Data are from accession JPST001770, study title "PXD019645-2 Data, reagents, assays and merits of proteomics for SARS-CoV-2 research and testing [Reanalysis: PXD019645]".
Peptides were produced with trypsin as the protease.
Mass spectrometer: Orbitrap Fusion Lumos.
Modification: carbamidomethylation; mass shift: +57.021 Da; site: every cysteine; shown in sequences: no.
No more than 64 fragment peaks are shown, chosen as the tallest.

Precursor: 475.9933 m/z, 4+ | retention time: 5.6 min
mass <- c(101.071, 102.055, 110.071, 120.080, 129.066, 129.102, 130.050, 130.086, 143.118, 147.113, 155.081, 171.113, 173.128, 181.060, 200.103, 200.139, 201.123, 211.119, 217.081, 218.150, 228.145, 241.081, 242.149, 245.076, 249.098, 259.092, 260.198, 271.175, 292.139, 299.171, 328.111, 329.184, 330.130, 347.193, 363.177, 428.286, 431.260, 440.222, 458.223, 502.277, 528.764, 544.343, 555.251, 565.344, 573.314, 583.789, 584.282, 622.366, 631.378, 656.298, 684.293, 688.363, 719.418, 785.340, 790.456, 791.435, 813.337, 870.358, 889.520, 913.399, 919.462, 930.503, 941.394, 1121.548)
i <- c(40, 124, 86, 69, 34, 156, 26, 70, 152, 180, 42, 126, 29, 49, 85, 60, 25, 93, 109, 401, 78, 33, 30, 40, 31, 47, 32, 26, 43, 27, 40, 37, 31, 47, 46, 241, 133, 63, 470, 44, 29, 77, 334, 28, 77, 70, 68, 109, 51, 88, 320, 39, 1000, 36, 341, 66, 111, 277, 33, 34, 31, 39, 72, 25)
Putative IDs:
1) ARPDDEEGAAVAPGHPLAK - high, 99%
Modified residues: none | Monoisotopic mass: 1899.9439 Da | Mass error: +0.1 ppm | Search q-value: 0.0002 | Measured neutral mass: 1899.944 Da | Residues whose order the peaks leave open: A1-R2, P3-D4, P16-L17
Annotation:
719.42  y7
218.15  y2
790.46  y8
555.25  b5
684.29  b6
870.36  b8
428.29  y4
147.11  y1
129.10  y1-H2O
143.12  int(AV-CO)
171.11  int(AV)
102.06  immonium E
813.34  b7
622.37  y6
217.08  int(DE-CO)
211.12  b2-NH3
656.30  a6
110.07  immonium H
200.10  int(GAA)
228.15  b2
573.31  int(PGHPLA)
941.39  b9
130.09  y1-NH3
440.22  b4
200.14  y2-H2O
259.09  int(EE)
363.18  int(APGH)
502.28  int(PGHPL)
292.14  int(PGH)
155.08  int(PG)
101.07  int(GA-CO)
245.08  int(DE)
328.11  int(PDD)
785.34  a7
129.07  int(GA)
913.40  a9
889.52  y9
241.08  int(EE-H2O)
242.15  int(AAV)
565.34  y5
299.17  int(GAAV)
201.12  y2-NH3